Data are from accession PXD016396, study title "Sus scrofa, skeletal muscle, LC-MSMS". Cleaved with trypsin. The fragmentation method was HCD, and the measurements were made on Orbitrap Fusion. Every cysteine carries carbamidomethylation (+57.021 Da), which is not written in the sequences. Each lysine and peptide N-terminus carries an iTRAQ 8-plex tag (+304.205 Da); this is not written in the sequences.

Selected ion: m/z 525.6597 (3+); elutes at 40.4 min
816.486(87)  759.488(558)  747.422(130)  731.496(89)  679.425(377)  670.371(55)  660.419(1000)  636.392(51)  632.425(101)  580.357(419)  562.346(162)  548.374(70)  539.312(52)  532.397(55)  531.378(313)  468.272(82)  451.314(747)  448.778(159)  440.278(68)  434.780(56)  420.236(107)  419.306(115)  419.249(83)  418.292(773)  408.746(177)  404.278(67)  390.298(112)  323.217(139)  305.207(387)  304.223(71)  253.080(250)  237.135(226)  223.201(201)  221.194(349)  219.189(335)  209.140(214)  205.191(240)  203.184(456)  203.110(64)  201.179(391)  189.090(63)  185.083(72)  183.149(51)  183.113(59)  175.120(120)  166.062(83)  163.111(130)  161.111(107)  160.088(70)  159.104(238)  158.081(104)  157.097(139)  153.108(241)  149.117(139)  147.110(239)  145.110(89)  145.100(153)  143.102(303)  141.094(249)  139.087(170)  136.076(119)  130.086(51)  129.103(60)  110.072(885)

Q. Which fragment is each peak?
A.
- 451.314: y1
- 580.357: y2
- 679.425: y3
- 816.486: y4
- 408.746: y4++
- 418.292: b1
- 531.378: b2
- 660.419: b3
- 759.488: b4
- 448.778: b5++
- 562.346: y2-H2O
- 390.298: a1
- 632.425: a3
- 731.496: a4
- 209.140: int. VH-CO
- 237.135: int. VH
- 110.072: H immonium

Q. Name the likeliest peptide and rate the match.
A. IIEVHVEK, 0.98

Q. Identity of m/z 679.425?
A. m/z 679.425: y3, the last 3 residues (VEK), charge 1+.

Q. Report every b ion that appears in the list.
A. b1, b2, b3, b4 and b5.

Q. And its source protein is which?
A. DnaJ heat shock protein family (Hsp40) member A4 (A0A8D1HV67), residues 382 to 389 (other genes whose proteins hold it: 8).